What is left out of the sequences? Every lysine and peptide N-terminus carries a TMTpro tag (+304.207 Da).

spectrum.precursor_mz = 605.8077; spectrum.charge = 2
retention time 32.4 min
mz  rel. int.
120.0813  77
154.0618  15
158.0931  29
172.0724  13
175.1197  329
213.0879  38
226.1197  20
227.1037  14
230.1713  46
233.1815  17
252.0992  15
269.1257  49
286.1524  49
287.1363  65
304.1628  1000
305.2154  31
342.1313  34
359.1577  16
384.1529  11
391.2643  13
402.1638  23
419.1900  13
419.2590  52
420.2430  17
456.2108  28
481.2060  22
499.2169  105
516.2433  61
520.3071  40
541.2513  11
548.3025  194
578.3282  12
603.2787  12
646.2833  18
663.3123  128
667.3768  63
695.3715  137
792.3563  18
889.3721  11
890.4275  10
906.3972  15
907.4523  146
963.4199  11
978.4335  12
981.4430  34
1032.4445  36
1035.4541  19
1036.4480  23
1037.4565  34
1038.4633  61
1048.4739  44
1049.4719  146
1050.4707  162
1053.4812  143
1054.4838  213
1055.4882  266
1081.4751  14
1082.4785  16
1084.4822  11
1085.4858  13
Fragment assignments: 120.0813 = F immonium; 158.0931 = y1-NH3; 175.1197 = y1; 213.0879 = internal PD; 286.1524 = y2-H2O; 287.1363 = y2-NH3; 304.1628 = y2; 305.2154 = whole tag; 342.1313 = internal PDE; 391.2643 = a1; 402.1638 = y3-NH3; 419.1900 = y3; 419.2590 = b1; 499.2169 = y4-NH3; 516.2433 = y4; 520.3071 = a2; 548.3025 = b2; 646.2833 = y5-NH3; 663.3123 = y5; 667.3768 = a3; 695.3715 = b3; 792.3563 = y6; 890.4275 = b5-NH3; 907.4523 = b5
Proposed peptide: NEFPDER
Est. probability: 99%
PTMs: only the fixed ones; Elemental formula: C46[13C]7H80N12[15N]2O18; Calculated monoisotopic mass: 1209.5951 Da; Precursor mass error: +4.8 ppm; Backbone bonds with an ion: 6 of 6; Protein match: Glycerophosphodiester phosphodiesterase 1 (Gde1, Q9JL56); Location: 147-153; Taxon: Mus musculus; Observed mass: 1209.601 Da; Order taken from the database: none

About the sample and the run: Biological source: Mus musculus. The sample: run type: fraction series; material: cerebellum; fraction: 20. Proteins were digested with trypsin. Instrument: Orbitrap Exploris 480; fragmentation: HCD.